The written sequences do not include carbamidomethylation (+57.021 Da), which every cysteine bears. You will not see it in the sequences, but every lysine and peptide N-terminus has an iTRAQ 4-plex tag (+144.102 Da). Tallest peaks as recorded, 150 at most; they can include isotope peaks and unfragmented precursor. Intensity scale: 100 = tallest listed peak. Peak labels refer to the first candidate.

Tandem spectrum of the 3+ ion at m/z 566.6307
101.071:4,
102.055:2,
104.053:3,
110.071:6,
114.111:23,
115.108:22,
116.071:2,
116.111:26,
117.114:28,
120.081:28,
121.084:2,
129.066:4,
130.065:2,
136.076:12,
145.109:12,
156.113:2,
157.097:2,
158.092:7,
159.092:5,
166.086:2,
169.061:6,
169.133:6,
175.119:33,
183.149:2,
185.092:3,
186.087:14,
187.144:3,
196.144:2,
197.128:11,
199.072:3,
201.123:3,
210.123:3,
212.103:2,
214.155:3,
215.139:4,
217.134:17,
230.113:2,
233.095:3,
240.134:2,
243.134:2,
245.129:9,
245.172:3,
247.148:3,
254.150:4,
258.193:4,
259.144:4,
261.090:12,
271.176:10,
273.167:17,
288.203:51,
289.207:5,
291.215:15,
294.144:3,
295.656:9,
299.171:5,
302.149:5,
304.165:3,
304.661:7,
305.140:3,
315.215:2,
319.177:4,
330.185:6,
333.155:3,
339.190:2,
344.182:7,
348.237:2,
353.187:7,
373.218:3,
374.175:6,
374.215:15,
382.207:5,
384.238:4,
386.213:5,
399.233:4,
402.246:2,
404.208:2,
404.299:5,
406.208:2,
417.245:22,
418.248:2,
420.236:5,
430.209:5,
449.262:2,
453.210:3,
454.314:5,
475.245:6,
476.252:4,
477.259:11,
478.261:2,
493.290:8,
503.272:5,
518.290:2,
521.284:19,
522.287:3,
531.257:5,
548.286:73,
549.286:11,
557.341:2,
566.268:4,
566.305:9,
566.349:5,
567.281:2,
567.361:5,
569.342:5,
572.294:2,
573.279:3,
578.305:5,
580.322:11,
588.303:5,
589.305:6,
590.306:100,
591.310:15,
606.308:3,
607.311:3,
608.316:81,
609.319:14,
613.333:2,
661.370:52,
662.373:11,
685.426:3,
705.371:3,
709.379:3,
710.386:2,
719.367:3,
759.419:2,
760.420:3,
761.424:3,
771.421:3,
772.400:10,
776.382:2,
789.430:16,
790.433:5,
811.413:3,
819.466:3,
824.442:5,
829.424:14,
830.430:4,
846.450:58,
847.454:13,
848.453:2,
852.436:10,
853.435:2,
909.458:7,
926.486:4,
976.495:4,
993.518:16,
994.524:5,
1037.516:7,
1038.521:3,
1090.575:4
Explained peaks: 175.119 y1 +R, 288.203 y2 +I, 417.245 y3 +E, 548.286 y4 +M, 661.370 y5 +I, 789.430 y6 +Q, 846.450 y7 +G, 993.518 y8 +F, 1090.575 y9 +P, 589.305 y10(2+) +S, 273.167 b1 +Q, 374.215 b2 +T, 521.284 b3 +F, 608.316 b4 +S, 705.371 b5 +P, 852.436 b6 +F, 909.458 b7 +G, 1037.516 b8 +Q, 158.092 y1-NH3, 271.176 y2-NH3, 399.233 y3-H2O, 531.257 y4-NH3, 771.421 y6-H2O, 772.400 y6-NH3, 386.213 y6-H2O(2+), 829.424 y7-NH3, 976.495 y8-NH3, 503.272 b3-H2O, 590.306 b4-H2O, 245.172 a1, 493.290 a3, 580.322 a4, 824.442 a6, 157.097 int. SP-CO, 185.092 int. SP, 186.087 int. GQ, 215.139 int. EI-CO, 217.134 int. PF-CO, 233.095 int. ME-CO, 243.134 int. EI, 245.129 int. PF, 261.090 int. ME, 299.171 int. GQI, 302.149 int. PFG, 333.155 int. FGQ, 374.175 int. IME, 430.209 int. PFGQ, 101.071 Imm-Q, 102.055 Imm-E, 104.053 Imm-M, 120.081 Imm-F, 145.109 intact tag, 114.111 tag reporter, 115.108 tag reporter, 116.111 tag reporter, 117.114 tag reporter, 121.084 Imm-F 13C, 289.207 y2 13C, 418.248 y3 13C, 522.287 b3 13C, 549.286 y4 13C, 591.310 b4-H2O 13C, 609.319 b4 13C, 662.373 y5 13C, 790.433 y6 13C, 830.430 y7-NH3 13C, 847.454 y7 13C, 848.453 y7 13C2, 853.435 b6 13C, 994.524 y8 13C, 1038.521 b8 13C
Suggested sequence: QTFSPFGQIMEIR (near certain, 99%)
Chemical formula: C74[13C]3H120N19[15N]O21S
Calculated mass: 1696.8729 Da
Precursor error: -1.5 ppm
Cleavages seen: 12 of 12
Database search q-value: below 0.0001
Observed mass: 1696.870 Da

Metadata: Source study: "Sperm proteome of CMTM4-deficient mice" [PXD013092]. The sample originates from Mus musculus. Cmtm4 knockout mice made by CRISPR-Cas9 show male infertility. Sperm proteins from pooled knockout and wild-type mice were compared by iTRAQ-labelled quantitative proteomics. Recorded for this sample: material: sperm; itraq mix: Cmtm4 knockout and wild type. Proteolysis was carried out with trypsin. MS/MS acquired on Q Exactive.